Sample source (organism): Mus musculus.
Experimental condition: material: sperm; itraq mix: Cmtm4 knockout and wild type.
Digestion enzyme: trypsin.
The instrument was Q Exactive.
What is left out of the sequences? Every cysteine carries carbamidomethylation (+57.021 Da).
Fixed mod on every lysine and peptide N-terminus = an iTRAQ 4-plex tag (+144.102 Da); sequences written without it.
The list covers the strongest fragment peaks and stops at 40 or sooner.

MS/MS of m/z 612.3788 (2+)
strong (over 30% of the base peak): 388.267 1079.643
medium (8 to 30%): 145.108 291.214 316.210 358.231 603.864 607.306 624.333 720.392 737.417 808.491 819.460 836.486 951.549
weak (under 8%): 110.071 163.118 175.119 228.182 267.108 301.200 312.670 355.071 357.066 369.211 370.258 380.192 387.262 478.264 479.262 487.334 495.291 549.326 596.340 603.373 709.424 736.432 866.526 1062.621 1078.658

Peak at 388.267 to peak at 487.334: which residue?
The two peaks differ by 99.067; this matches valine (V), residue mass 99.068.

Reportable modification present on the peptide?
Modifications to report: none.

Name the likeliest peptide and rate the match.
1. GRHEIVPK: 0.99

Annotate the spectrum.
388.267 y2+
836.486 b6+
291.214 y1+
808.491 a6+
737.417 b5+
624.333 b4+
607.306 b4-NH3+
358.231 b2+
603.864 parent-NH3++
720.392 b5-NH3+
819.460 b6-NH3+
145.108 whole tag
487.334 y3+
312.670 b4++
110.071 immonium H
369.211 b5++
866.526 y6+
495.291 b3+
709.424 a5+
603.373 parent-H2O++
479.262 int(HEIV)
478.264 b3-NH3+
380.192 int(HEI)
267.108 int(HE)
370.258 y2-H2O+
596.340 a4+

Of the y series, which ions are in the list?
y1, y2, y3 and y6.

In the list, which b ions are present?
b2, b3, b4, b5 and b6.

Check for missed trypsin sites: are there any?
1 altogether: after R2.